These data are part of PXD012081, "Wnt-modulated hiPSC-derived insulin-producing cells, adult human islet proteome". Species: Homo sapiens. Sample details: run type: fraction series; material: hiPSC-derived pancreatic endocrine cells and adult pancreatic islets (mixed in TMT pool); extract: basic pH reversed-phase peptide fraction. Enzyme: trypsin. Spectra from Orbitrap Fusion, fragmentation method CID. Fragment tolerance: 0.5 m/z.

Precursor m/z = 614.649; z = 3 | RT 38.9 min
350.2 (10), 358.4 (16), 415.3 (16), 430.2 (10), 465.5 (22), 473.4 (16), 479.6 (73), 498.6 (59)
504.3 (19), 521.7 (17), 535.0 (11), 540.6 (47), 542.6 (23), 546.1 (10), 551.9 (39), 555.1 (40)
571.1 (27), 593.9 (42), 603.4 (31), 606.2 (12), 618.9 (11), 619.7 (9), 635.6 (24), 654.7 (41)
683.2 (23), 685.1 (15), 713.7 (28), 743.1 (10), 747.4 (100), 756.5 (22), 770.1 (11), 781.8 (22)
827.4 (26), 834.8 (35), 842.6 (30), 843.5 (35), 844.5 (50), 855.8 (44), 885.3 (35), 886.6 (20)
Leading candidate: (tmt)-MREIVHIQAGQC(cam)GN
Posterior probability: 50%
Not ruled out: (tmt)-MREIVHLQAGQC(cam)GN (50%)
Leucine and isoleucine cannot be told apart here.
Peak assignments under the best match: y3+ at 350.2; b6++ or b11+++ at 498.6; y5+ at 535.0; y10++ at 542.6; b12+++ at 551.9; b7++ at 555.1; y6+ at 606.2; b8++ at 618.9; b9++ at 654.7; b10++ at 683.2; b11++ at 747.4; b12++ at 827.4; b13++ at 855.8